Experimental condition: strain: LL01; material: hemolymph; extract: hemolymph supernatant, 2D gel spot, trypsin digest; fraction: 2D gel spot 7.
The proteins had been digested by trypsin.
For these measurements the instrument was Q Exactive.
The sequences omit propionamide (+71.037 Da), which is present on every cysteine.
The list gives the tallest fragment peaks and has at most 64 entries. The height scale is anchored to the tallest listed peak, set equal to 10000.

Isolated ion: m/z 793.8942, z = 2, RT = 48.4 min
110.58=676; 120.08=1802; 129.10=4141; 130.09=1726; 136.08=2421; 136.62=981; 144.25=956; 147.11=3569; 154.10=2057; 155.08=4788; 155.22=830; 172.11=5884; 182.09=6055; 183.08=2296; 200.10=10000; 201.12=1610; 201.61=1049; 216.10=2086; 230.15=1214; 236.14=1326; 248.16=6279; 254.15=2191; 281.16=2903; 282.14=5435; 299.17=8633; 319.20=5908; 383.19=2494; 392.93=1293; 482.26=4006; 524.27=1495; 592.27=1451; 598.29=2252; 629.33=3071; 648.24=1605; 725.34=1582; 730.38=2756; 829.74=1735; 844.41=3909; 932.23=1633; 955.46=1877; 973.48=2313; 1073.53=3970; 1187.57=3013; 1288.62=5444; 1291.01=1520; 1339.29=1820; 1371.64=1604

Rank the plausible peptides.
QAVTNTQNTFYATK - 99%

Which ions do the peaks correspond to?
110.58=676 ?; 120.08=1802 imm F; 129.10=4141 y1-H2O; 130.09=1726 y1-NH3; 136.08=2421 imm Y; 136.62=981 ?; 144.25=956 ?; 147.11=3569 y1; 154.10=2057 ?; 155.08=4788 ?; 155.22=830 ?; 172.11=5884 a2; 182.09=6055 b2-H2O; 183.08=2296 b2-NH3; 200.10=10000 b2; 201.12=1610 int. VT; 201.61=1049 ?; 216.10=2086 int. TN; 230.15=1214 y2-H2O; 236.14=1326 ?; 248.16=6279 y2; 254.15=2191 ?; 281.16=2903 b3-H2O; 282.14=5435 b3-NH3; 299.17=8633 b3; 319.20=5908 y3; 383.19=2494 b4-NH3; 392.93=1293 ?; 482.26=4006 y4; 524.27=1495 ?; 592.27=1451 ?; 598.29=2252 ?; 629.33=3071 ?; 648.24=1605 ?; 725.34=1582 ?; 730.38=2756 y6; 829.74=1735 ?; 844.41=3909 y7; 932.23=1633 ?; 955.46=1877 y8-NH3; 973.48=2313 ?; 1073.53=3970 y9; 1187.57=3013 y10; 1288.62=5444 y11; 1291.01=1520 ?; 1339.29=1820 ?; 1371.64=1604 ?

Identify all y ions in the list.
y1, y2, y3, y4, y6, y7, y9, y10 and y11.